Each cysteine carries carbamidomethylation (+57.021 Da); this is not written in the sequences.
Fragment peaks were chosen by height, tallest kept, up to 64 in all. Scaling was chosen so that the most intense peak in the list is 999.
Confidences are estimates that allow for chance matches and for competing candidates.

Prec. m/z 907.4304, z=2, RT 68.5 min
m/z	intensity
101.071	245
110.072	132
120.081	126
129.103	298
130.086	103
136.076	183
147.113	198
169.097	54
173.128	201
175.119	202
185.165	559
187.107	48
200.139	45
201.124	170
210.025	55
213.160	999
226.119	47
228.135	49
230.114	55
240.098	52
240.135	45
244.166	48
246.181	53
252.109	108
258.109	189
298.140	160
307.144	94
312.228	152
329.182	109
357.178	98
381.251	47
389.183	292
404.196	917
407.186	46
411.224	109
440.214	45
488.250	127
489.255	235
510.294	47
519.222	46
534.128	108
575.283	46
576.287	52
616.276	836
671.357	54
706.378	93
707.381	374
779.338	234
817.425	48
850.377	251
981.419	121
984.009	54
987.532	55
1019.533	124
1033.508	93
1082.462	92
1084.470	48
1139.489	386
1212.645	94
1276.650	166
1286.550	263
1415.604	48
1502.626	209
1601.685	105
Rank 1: IVVSEFGTMAYPDPCK (prob. 0.99)
Mass error: +2.0 ppm
Intensity explained: 60%
Bond coverage: 14 of 15
Protein: Beta,beta-carotene 15,15'-dioxygenase (BCO1, Q9HAY6)
Species: Homo sapiens
Measured neutral mass: 1812.846 Da
Stretches of unproven order: I1-V2
Ions assigned:
imm(F): 120.081
y1-H2O: 129.103
y1-NH3: 130.086
imm(Y): 136.076
y1: 147.113
internal-VS-H2O: 169.097
a2: 185.165
internal-VS: 187.107
b2: 213.160
y2: 307.144
b3: 312.228
b4-H2O: 381.251
y3: 404.196
b5-H2O: 510.294
y4: 519.222
y5: 616.276
y6: 779.338
y7: 850.377
y8: 981.419
y9: 1082.462
y10: 1139.489
y11: 1286.550
y12: 1415.604
y13: 1502.626
y14: 1601.685

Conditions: Source species: Homo sapiens. Sample conditions: material: kidney tissue; method: LC-MS/MS, Q Exactive HF. Enzymatic digestion was performed using trypsin. Fragmentation by HCD.